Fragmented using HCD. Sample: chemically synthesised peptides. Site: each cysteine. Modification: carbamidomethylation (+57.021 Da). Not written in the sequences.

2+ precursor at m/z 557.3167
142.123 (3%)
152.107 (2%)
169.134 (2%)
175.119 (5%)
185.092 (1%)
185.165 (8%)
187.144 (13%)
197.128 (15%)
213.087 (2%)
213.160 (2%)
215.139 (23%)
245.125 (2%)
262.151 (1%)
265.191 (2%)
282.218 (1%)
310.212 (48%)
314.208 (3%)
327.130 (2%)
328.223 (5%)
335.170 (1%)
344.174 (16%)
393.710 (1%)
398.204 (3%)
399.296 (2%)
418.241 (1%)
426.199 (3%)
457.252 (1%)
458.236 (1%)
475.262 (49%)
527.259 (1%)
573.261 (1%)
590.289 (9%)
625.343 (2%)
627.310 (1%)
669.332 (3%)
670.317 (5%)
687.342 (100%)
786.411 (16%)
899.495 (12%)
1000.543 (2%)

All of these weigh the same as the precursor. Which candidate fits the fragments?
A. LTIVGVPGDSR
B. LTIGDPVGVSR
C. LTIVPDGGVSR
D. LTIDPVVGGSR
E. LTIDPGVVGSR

The answer is C, LTIVPDGGVSR. Matched ions (b and y): 10 for A, 9 for B, 13 for C, 9 for D and 9 for E.

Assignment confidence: confident, 99%
Marked peaks: {"y7": 687.342, "y5": 475.262, "b3-H2O": 310.212, "b2": 215.139, "y8": 786.411, "y7++": 344.174, "b2-H2O": 197.128, "a2": 187.144, "y9": 899.495, "y6": 590.289, "IV-CO internal": 185.165, "b3": 328.223, "y7-NH3": 670.317, "y1": 175.119, "PDGGV internal": 426.199, "y7-H2O": 669.332, "TIV internal": 314.208, "PDGG internal": 327.130, "IV internal": 213.160, "y10": 1000.543, "y2-NH3": 245.125, "PD internal": 213.087, "y6-NH3": 573.261, "y7-H2O++": 335.170, "y5-NH3": 458.236, "y2": 262.151, "y5-H2O": 457.252, "y8++": 393.710, "PD-CO internal": 185.092, "y4": 418.241}